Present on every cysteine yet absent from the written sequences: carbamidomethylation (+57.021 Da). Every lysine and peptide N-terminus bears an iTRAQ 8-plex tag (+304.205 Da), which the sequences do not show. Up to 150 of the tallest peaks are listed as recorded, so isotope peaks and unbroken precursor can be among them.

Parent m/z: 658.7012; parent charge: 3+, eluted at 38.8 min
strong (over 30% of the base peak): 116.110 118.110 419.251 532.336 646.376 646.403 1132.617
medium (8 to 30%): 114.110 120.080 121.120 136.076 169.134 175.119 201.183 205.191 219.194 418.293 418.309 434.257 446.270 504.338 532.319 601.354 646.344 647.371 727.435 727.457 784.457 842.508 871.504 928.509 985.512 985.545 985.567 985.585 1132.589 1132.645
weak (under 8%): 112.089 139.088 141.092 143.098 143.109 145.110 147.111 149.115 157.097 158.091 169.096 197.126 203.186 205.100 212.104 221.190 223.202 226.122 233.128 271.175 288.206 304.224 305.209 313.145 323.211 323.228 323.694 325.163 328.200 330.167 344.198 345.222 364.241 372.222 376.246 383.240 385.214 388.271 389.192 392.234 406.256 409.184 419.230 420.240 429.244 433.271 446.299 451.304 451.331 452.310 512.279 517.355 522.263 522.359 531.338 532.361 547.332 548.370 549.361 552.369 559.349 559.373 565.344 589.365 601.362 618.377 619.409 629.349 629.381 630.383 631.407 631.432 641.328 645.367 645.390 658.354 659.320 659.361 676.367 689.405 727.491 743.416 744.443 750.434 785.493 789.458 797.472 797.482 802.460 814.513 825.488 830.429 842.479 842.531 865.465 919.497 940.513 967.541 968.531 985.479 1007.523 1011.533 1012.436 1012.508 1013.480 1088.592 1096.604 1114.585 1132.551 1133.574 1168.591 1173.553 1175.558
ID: NLNPVFGGSGPALTGLR
Confidence: high
Modified residues: only the fixed ones | Chemical formula: C81[13C]7H144N25[15N]O25 | Theoretical neutral mass: 1973.1001 Da | Error: -9.3 ppm | Explained intensity: 42% | Cleavages seen: 15 of 16 | Organism: Felis catus | Precursor neutral mass: 1973.082 Da | Order not shown by the fragments: P4-V5
Ion assignments: 114.11 -> reporter ion; 116.11 -> reporter ion; 118.11 -> reporter ion; 121.12 -> reporter ion; 158.09 -> y(1)-NH3; 175.12 -> y(1); 271.18 -> y(2)-NH3; 288.21 -> y(2); 305.21 -> tag ion; 328.20 -> y(3)-NH3; 344.20 -> internal PVF; 345.22 -> y(3); 419.25 -> b(1); 429.24 -> y(4)-NH3; 446.27 -> y(4); 504.34 -> a(2); 532.34 -> b(2); 559.35 -> y(5); 618.38 -> a(3); 629.35 -> b(3)-NH3; 630.38 -> y(6); 646.38 -> b(3); 727.44 -> y(7); 784.46 -> y(8); 825.49 -> b(5)-NH3; 842.51 -> b(5); 871.50 -> y(9); 928.51 -> y(10); 967.54 -> y(11)-H2O; 968.53 -> y(11)-NH3; 985.55 -> y(11); 1114.59 -> y(12)-H2O; 1132.62 -> y(12)

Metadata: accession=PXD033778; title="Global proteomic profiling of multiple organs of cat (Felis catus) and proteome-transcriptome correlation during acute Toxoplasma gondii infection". The sample was obtained from Felis catus. The sample: time: 7 days post-infection. The protease used was trypsin. The data come from TripleTOF 5600.